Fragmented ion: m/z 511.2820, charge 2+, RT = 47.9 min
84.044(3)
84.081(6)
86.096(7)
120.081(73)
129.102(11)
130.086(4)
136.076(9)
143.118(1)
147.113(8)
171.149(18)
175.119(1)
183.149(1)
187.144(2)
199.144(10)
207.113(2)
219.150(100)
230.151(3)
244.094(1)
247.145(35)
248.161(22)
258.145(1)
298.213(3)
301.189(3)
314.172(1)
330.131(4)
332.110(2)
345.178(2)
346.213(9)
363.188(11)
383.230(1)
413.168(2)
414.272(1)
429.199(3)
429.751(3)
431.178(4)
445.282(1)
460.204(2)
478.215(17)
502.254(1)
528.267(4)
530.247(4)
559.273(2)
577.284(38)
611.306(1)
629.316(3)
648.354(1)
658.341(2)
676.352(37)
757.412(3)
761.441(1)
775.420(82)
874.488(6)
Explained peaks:
- 147.113: y1
- 248.161: y2
- 363.188: y3
- 478.215: y4
- 577.284: y5
- 676.352: y6
- 775.420: y7
- 874.488: y8
- 247.145: b2
- 346.213: b3
- 445.282: b4
- 129.102: y1-H2O
- 130.086: y1-NH3
- 230.151: y2-H2O
- 345.178: y3-H2O
- 460.204: y4-H2O
- 559.273: y5-H2O
- 658.341: y6-H2O
- 757.412: y7-H2O
- 219.150: a2
- 171.149: VV-CO internal
- 199.144: VV internal
- 298.213: VVV internal
- 314.172: VVD internal
- 330.131: VDD internal
- 332.110: DDT internal
- 429.199: VVDD internal
- 431.178: VDDT internal
- 84.081: immonium K-NH3
- 120.081: immonium F
Best match: FVVVVDDTK - 0.99
Modifications: none | Formula: C47H76N10O15 | Bonds covered: 8 of 8 | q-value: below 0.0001 | Observed mass: 1020.549 Da | Residues the ladder does not order: none

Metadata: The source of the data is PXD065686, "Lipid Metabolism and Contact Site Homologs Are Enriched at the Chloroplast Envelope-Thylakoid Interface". The biological source of the sample is Lathyrus oleraceus. Recorded for this sample: material: chloroplast membrane fraction; extract: sucrose gradient membrane fraction, in-gel tryptic digest. Proteolysis was carried out with trypsin. Which instrument? Orbitrap Eclipse.